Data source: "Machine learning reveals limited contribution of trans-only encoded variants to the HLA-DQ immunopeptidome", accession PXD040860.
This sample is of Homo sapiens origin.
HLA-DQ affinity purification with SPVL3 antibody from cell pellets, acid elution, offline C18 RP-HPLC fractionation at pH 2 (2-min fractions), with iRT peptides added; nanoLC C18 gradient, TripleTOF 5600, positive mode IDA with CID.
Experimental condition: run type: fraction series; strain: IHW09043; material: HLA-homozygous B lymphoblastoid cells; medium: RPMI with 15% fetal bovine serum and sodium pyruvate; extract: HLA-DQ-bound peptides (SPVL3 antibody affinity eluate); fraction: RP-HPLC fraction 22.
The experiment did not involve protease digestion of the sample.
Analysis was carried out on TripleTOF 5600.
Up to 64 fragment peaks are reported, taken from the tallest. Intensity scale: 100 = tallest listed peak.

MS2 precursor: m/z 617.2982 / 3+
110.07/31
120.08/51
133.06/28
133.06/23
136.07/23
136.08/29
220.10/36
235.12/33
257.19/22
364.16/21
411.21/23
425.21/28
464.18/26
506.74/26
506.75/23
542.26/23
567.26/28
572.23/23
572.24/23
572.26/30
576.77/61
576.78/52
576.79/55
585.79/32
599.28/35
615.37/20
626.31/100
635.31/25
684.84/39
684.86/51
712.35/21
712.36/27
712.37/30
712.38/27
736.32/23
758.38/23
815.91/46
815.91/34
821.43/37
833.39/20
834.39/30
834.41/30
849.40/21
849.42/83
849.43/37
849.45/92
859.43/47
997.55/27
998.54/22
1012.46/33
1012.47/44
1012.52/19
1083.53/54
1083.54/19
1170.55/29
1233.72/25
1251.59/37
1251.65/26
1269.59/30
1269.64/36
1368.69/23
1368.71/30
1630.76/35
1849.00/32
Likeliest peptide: SPREELHYASVVFDSN
Reliability: almost certain, 99%
Modifications: none; Precursor error: +4.6 ppm; Backbone bonds with an ion: 12 of 15; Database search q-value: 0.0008; From protein: CMRF35-like molecule 8 (CD300A, Q9UGN4); Position in protein: 260-275; Protein's organism: Homo sapiens; Measured neutral mass: 1848.873 Da; Order not fixed by the main ion series: S1-P2, R3-E5
Explained peaks: {"110.07": "imm H", "120.08": "imm F", "133.06": "y1", "136.07": "imm Y", "220.10": "y2", "425.21": "b7++", "464.18": "y4-H2O", "506.74": "b8++", "542.26": "b9++", "576.78": "b10-H2O++", "585.79": "b10++", "599.28": "b5", "626.31": "y11++", "635.31": "b11++", "684.84": "b12++", "712.36": "b6", "758.38": "b13++", "815.91": "b14++", "833.39": "y14++", "849.42": "b7", "1012.47": "b8", "1083.53": "b9", "1170.55": "b10", "1251.59": "y11", "1269.64": "b11", "1368.69": "b12", "1630.76": "b14"}